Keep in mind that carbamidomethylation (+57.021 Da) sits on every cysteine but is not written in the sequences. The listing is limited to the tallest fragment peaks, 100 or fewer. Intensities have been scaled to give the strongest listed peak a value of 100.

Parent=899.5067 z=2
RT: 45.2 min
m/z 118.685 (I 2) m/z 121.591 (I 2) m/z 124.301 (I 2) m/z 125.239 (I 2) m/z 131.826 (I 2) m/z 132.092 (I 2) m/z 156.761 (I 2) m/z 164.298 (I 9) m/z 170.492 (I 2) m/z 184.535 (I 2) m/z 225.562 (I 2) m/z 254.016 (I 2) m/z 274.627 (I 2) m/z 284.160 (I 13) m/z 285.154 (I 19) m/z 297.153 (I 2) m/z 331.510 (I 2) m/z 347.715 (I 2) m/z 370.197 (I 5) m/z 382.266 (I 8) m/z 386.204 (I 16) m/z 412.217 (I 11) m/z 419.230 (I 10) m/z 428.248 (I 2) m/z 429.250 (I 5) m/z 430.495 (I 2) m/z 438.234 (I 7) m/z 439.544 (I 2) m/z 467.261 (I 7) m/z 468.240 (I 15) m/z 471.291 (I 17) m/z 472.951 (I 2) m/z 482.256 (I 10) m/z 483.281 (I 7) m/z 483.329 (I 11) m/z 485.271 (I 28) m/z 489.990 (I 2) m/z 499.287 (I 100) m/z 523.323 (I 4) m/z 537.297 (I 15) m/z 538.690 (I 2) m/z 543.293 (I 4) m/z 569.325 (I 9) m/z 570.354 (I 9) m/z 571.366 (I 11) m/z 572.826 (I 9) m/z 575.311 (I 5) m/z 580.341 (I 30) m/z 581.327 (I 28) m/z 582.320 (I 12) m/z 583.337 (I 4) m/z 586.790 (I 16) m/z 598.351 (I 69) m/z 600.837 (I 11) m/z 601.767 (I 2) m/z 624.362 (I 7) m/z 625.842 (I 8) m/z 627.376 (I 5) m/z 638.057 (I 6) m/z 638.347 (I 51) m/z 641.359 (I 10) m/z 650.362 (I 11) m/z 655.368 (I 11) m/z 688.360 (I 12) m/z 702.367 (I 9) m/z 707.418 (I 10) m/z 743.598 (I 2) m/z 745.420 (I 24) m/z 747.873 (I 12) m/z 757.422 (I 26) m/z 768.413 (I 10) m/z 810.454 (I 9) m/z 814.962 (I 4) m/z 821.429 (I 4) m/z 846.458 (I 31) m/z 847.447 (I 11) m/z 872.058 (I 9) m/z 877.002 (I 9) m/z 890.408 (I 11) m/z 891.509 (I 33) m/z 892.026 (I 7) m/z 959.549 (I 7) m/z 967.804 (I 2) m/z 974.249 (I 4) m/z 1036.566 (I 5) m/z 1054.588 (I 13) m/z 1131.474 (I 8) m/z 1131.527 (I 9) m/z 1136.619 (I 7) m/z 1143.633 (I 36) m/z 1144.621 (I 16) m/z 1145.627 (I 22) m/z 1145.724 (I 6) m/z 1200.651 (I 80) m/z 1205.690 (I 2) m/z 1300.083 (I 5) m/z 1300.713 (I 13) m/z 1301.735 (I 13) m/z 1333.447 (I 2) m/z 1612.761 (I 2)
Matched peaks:
575.31,y5
745.42,y7
846.46,y8
959.55,y9
1143.63,y11
1200.65,y12
600.84,y12^2
650.36,y13^2
757.42,y15^2
285.15,b3
386.20,b4
499.29,b5
598.35,b6
655.37,b7
429.25,y4-NH3
641.36,y13-H2O^2
482.26,b5-NH3
580.34,b6-H2O
581.33,b6-NH3
638.35,b7-NH3
1036.57,b11-NH3
1205.69,b13-H2O
471.29,a5
570.35,a6
627.38,a7
428.25,int. NTLV
569.33,int. PSLTGI
Peptide call: LGNTLVGPSLTGIETVAR (99%)
Modified residues: none
Formula: C78H136N22O26
Explained intensity: 54%
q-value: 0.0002
Protein: Head-to-tail stopper (16, Q9B0A5)
Protein positions: 32-49
Precursor neutral mass: 1796.999 Da

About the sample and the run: Sample species: Mycobacterium phage Bxb1. Enzyme: trypsin. Spectra were acquired on timsTOF Pro 2.